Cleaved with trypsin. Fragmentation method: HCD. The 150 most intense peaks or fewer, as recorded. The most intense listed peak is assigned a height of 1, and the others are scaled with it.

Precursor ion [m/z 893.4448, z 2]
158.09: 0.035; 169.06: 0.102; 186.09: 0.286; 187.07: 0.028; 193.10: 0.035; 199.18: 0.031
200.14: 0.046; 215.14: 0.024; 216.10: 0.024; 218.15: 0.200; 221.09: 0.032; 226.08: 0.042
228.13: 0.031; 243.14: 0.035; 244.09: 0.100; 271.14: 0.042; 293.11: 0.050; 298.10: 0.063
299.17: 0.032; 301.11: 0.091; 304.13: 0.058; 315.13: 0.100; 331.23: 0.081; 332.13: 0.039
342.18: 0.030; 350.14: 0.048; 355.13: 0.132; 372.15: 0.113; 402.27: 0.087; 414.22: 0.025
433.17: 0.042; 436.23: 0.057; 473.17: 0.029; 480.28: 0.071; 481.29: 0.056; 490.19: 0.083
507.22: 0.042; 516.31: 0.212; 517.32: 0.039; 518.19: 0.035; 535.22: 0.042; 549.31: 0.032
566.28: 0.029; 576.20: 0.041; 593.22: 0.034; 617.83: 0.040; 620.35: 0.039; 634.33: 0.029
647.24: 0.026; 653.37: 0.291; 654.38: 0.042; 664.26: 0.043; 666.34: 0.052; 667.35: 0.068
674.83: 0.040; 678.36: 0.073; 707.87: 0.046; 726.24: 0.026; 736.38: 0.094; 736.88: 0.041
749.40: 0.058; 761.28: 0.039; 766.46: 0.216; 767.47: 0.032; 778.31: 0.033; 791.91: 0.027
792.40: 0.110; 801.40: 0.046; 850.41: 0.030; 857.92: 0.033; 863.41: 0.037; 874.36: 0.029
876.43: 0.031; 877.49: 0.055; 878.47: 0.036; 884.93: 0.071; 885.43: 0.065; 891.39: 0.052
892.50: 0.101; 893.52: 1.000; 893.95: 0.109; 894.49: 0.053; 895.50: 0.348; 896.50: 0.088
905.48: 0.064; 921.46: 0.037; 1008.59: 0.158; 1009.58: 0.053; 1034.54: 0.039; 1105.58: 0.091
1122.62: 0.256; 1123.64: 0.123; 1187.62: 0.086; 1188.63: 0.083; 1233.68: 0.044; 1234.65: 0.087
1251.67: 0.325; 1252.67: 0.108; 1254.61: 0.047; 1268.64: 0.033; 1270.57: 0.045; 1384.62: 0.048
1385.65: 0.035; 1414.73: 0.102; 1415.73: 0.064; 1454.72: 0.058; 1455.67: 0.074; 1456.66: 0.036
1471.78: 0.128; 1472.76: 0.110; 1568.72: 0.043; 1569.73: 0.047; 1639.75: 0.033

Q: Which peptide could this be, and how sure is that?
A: ANEGYENIELHNALAK
Conf.: confident

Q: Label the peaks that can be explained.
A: 218.15: y2+; 331.23: y3+; 402.27: y4+; 516.31: y5+; 653.37: y6+; 766.46: y7+; 895.50: y8+; 1008.59: y9+; 1122.62: y10+; 1251.67: y11+; 1414.73: y12+; 707.87: y12++; 736.38: y13++; 857.92: y15++; 186.09: b2+; 315.13: b3+; 372.15: b4+; 535.22: b5+; 664.26: b6+; 778.31: b7+; 891.39: b8+; 1270.57: b11+; 1384.62: b12+; 1455.67: b13+; 1568.72: b14+; 1639.75: b15+; 200.14: y2-H2O+; 877.49: y8-H2O+; 878.47: y8-NH3+; 1233.68: y11-H2O+; 1234.65: y11-NH3+; 617.83: y11-NH3++; 1454.72: y13-NH3+; 792.40: y14-NH3++; 169.06: b2-NH3+; 298.10: b3-NH3+; 355.13: b4-NH3+; 518.19: b5-NH3+; 647.24: b6-NH3+; 761.28: b7-NH3+; 874.36: b8-NH3+; 158.09: a2+; 507.22: a5+; 884.93: parent-NH3++; 187.07: internal EG; 193.10: internal GY-CO; 216.10: internal NE-CO; 221.09: internal GY; 226.08: internal NE-H2O; 228.13: internal NI; 244.09: internal NE; 293.11: internal YE; 299.17: internal NAL; 301.11: internal NEG; 332.13: internal EGY-H2O; 350.14: internal EGY; 436.23: internal LHNA; 517.32: y5+ 13C; 654.38: y6+ 13C; 736.88: y13++ 13C; 767.47: y7+ 13C; 885.43: parent-NH3++ 13C; 1009.58: y9+ 13C; 1123.64: y10+ 13C; 1252.67: y11+ 13C; 1415.73: y12+ 13C; 1569.73: b14+ 13C

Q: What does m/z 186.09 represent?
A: Peak at m/z 186.09, assigned b2+: the first 2 residues (AN), charge 1+.